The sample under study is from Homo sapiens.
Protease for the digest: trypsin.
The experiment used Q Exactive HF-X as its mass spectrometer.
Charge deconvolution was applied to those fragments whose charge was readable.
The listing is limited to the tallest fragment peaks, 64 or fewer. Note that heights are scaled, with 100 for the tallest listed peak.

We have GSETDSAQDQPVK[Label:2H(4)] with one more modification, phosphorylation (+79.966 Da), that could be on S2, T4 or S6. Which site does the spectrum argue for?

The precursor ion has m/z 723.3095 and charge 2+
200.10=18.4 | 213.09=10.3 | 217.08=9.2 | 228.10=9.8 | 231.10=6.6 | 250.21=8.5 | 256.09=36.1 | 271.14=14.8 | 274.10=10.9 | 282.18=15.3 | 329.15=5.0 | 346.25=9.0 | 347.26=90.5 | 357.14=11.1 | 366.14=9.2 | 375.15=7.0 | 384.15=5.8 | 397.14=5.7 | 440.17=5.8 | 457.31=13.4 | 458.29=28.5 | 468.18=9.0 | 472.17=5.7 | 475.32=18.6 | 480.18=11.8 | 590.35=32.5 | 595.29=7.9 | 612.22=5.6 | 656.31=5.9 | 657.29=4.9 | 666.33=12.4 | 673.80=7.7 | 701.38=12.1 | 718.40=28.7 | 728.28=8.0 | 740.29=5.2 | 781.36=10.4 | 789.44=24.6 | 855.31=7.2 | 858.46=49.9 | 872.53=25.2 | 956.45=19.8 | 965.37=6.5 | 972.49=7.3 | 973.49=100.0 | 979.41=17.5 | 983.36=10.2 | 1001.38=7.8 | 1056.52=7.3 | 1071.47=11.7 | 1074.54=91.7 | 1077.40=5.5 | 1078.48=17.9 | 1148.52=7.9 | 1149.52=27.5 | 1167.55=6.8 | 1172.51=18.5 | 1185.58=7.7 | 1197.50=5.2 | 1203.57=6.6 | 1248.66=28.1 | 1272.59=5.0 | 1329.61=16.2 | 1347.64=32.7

With the modification at S6, the peptide reads GSETDS[Phospho]AQDQPVK[Label:2H(4)]. Localization to S6 is in line with b4 at 375.15, y8 at 956.45 and y9 at 1071.47; localization to T4 is not. When tested against y8 at 956.45, y9 at 1071.47 and y10 at 1172.51, the placement at S6 holds and the placement at S2 does not.

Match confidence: almost certain
Fragment annotation:
- 200.10: int(AQ)
- 213.09: int(ET-H2O)
- 217.08: int(SE)
- 231.10: int(ET)
- 250.21: y2
- 256.09: b3-H2O
- 274.10: b3
- 347.26: y3
- 357.14: b4-H2O
- 375.15: b4
- 457.31: y4-H2O
- 458.29: y4-NH3
- 472.17: b5-H2O
- 475.32: y4
- 590.35: y5
- 701.38: y6-NH3
- 718.40: y6
- 789.44: y7
- 858.46: y8-H3PO4
- 956.45: y8
- 973.49: y9-H3PO4
- 1001.38: b10-H3PO4
- 1071.47: y9
- 1074.54: y10-H3PO4
- 1172.51: y10
- 1197.50: b12-H3PO4
- 1203.57: y11-H3PO4